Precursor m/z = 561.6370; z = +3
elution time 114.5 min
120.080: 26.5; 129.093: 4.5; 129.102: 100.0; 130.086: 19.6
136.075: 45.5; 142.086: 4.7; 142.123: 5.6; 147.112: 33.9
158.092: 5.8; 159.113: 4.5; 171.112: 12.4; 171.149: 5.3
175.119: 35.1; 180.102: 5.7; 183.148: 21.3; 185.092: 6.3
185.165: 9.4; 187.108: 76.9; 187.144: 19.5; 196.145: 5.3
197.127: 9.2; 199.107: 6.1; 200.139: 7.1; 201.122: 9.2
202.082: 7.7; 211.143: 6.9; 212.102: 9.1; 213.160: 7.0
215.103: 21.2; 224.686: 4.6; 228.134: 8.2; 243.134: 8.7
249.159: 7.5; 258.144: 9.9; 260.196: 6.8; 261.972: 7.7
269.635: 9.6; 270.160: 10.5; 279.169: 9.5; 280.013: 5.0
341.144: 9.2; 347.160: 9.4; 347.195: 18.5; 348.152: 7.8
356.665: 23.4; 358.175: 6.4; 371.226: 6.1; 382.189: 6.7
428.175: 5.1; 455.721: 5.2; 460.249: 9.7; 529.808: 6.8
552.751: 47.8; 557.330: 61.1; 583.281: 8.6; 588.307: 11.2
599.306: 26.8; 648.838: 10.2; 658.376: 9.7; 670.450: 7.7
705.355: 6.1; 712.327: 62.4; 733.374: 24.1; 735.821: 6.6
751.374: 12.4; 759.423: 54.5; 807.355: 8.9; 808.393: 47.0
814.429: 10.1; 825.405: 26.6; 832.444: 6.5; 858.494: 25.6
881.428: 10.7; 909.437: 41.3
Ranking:
1. KENPNEIVTTPIAEK	99%
Elemental formula: C73H123N19O26
Intensity explained: 43%
Source protein: Uncharacterized protein (TRIADDRAFT_58005, B3S2F3)
Observed mass: 1681.889 Da
Peak labels:
y1-H2O: 129.102
y1-NH3: 130.086
y1: 147.112
b2: 258.144
y5-H2O^2: 270.160
y5^2: 279.169
ENP internal: 341.144
y3: 347.195
b6-NH3^2: 348.152
b6^2: 356.665
y5: 557.330
b5: 583.281
y6: 658.376
b6: 712.327
y7: 759.423
b7-NH3: 808.393
b7: 825.405
y8: 858.494
Probable second peptide in the scan: DVTGYQIGDR [z=2] - y1 175.119, b2 215.103, y4 460.249, y5 588.307, y6 751.374, y8 909.437

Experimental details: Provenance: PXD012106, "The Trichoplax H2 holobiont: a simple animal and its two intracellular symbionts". The sample was prepared from Trichoplax sp. H2. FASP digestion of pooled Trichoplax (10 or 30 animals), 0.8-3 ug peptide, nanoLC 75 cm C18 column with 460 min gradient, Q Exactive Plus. The proteins underwent trypsin digestion. Fragmentation technique: HCD.